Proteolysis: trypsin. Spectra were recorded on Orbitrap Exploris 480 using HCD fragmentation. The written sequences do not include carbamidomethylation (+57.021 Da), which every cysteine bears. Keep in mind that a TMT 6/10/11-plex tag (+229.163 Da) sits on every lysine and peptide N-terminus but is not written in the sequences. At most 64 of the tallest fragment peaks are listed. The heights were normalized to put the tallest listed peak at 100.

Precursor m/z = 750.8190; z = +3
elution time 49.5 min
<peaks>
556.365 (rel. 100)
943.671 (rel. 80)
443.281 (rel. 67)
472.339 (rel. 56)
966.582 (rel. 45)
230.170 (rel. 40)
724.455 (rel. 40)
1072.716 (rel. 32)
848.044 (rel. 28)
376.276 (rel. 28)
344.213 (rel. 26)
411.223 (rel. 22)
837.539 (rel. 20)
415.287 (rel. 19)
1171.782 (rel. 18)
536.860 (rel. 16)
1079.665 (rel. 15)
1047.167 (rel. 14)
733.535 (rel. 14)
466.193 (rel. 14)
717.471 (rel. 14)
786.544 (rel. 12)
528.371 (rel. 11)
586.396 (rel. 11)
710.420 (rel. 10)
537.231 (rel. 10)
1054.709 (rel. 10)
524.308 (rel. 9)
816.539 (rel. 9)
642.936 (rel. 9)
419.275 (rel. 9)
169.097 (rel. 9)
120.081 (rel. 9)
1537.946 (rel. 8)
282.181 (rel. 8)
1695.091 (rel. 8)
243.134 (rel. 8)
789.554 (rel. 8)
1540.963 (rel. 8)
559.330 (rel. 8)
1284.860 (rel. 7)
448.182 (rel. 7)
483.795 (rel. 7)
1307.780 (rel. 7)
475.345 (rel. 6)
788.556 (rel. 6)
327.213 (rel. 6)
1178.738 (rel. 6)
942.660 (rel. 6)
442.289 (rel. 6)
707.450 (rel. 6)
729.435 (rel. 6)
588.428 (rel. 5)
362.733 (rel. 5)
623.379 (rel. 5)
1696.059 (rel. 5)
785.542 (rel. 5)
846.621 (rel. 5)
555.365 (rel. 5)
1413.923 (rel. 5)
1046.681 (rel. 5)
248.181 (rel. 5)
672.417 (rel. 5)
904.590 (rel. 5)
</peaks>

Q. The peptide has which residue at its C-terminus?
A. The residue is lysine (K).

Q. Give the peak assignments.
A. 376.276 -> y1; 733.535 -> y2; 846.621 -> y3; 943.671 -> y4; 472.339 -> y4++; 1072.716 -> y5; 536.860 -> y5++; 1171.782 -> y6; 586.396 -> y6++; 1284.860 -> y7; 642.936 -> y7++; 1695.091 -> y11; 848.044 -> y11++; 904.590 -> y12++; 344.213 -> b1; 443.281 -> b2; 556.365 -> b3; 724.455 -> b5; 837.539 -> b6; 966.582 -> b7; 1079.665 -> b8; 1178.738 -> b9; 1307.780 -> b10; 1054.709 -> y5-H2O; 415.287 -> a2; 528.371 -> a3; 169.097 -> int PA; 243.134 -> int LE; 282.181 -> int IPA; 411.223 -> int PALE; 524.308 -> int PALEL; 623.379 -> int PALELV; 230.170 -> tag ion

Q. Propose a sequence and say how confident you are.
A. NVIPALELVEPIKK
Est. probability: 0.99